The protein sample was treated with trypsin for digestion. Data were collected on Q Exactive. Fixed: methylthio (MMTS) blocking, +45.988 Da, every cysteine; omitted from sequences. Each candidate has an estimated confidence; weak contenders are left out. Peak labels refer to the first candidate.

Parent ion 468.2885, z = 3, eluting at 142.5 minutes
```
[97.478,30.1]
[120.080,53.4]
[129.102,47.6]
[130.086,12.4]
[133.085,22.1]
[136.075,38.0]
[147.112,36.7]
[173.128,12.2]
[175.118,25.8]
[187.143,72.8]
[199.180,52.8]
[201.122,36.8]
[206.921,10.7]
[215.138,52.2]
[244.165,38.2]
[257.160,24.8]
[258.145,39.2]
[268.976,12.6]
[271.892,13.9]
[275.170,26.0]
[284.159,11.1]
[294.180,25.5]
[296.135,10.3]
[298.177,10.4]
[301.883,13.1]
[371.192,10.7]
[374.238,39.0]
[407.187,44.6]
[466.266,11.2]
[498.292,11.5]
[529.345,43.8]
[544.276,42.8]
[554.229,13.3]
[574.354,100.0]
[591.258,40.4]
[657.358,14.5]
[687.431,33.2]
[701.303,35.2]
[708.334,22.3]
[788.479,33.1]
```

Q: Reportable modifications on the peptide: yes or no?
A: Modifications to report: none.

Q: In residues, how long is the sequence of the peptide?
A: Residues: 13.

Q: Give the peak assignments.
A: 147.112 (y1+); 275.170 (y2+); 374.238 (y3+); 244.165 (y4++); 574.354 (y5+); 687.431 (y6+); 788.479 (y7+); 215.138 (b2+); 129.102 (y1-H2O+); 130.086 (y1-NH3+); 257.160 (y2-H2O+); 258.145 (y2-NH3+); 498.292 (b5-H2O+); 187.143 (a2+); 173.128 (int VT-CO); 201.122 (int VT)

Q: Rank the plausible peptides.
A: ITITSVTLSLVQK (prob. 99%)

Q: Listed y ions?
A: y1, y2, y3, y4, y5, y6 and y7.